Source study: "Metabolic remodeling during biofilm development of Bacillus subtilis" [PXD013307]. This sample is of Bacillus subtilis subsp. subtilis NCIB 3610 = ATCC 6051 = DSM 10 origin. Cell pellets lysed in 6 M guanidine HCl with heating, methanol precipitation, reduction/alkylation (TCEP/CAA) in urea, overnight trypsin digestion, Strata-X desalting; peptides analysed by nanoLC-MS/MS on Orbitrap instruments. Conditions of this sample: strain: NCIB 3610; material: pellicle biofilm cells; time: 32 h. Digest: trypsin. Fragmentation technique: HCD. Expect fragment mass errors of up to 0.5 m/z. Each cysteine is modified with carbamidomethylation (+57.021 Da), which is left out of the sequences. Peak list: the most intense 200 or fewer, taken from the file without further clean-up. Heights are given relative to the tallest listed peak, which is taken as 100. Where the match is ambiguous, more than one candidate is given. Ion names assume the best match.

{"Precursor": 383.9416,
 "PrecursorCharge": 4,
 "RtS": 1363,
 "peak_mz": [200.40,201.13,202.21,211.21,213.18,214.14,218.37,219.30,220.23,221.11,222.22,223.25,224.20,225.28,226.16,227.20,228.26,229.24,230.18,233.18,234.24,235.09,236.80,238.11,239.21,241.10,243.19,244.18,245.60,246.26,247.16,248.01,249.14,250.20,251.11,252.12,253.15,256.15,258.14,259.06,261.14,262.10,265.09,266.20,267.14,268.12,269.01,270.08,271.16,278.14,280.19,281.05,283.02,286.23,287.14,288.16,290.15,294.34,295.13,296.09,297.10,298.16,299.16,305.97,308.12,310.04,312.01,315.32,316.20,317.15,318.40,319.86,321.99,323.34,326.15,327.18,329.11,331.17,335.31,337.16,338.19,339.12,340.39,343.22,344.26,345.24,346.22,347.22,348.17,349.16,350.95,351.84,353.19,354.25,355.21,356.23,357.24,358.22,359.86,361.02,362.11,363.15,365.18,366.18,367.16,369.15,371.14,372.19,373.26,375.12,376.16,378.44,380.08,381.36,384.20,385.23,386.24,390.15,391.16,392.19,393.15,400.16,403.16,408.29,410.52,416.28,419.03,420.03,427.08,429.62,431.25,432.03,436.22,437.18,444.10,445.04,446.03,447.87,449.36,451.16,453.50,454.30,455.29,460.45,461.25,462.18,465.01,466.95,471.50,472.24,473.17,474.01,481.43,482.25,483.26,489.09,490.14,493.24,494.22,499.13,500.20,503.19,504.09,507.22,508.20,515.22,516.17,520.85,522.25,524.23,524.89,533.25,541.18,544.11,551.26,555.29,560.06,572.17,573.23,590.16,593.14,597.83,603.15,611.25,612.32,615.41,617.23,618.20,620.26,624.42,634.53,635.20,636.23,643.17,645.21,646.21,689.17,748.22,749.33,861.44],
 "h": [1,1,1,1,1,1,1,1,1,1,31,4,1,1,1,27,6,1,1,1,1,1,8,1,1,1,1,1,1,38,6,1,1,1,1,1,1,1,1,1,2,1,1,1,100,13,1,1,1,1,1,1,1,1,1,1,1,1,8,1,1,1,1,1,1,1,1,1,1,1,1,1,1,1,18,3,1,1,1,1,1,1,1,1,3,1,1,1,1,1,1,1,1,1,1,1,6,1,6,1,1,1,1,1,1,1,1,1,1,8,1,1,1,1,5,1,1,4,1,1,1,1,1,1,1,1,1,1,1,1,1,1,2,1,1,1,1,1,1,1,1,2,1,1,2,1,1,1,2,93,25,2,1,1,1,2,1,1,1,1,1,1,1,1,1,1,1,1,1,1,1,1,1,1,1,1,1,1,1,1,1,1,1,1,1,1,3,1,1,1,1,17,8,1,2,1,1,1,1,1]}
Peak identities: no ion series assigned
Likeliest peptide: VGEEADALHEHGIR, probable, 90%
Modifications: none
Precursor error: -0.4 ppm
Share of listed intensity explained: 0%
Backbone bonds with an ion: 0 of 13
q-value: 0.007
Organism: Bacillus subtilis
Measured neutral mass: 1531.737 Da